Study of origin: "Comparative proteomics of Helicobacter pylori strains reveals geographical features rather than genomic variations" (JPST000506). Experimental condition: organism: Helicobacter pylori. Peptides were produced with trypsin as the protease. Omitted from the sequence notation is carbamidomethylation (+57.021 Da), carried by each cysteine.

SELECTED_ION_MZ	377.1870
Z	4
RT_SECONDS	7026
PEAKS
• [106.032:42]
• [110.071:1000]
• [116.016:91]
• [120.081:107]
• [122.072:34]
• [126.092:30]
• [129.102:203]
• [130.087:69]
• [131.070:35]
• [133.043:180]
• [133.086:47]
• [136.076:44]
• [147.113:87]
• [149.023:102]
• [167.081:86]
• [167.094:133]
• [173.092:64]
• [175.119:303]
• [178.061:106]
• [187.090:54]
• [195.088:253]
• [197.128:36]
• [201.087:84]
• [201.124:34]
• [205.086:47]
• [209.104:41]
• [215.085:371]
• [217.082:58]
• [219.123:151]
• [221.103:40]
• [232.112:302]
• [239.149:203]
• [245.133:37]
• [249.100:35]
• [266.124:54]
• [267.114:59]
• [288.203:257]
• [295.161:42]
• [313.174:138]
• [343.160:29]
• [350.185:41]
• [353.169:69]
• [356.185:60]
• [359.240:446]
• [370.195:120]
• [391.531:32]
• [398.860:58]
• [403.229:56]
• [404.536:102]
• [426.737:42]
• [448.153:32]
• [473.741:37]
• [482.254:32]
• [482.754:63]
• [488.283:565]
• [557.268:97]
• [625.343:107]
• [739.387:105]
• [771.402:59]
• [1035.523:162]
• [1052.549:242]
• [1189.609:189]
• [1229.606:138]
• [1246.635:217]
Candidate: CVGHAEINHEALR
Reliability: favoured
Close rivals: CVGHAEINHEAIR - outside chance
I/L variants: identical fragment masses.
What each peak is, taking the likeliest candidate: 110.071 [imm H] | 133.043 [a1] | 167.094 [int(GH-CO)] | 173.092 [int(AE-CO)] | 175.119 [y1] | 195.088 [int(GH)] | 201.087 [int(AE)] | 209.104 [int(HA)] | 232.112 [a2] | 266.124 [int(GHA)] | 288.203 [y2] | 313.174 [y5^2] | 359.240 [y3] | 370.195 [y6^2] | 426.737 [y7^2] | 482.254 [y8-H2O^2] | 488.283 [y4] | 625.343 [y5] | 739.387 [y6] | 1035.523 [y9-NH3] | 1052.549 [y9] | 1189.609 [y10] | 1229.606 [y11-NH3] | 1246.635 [y11]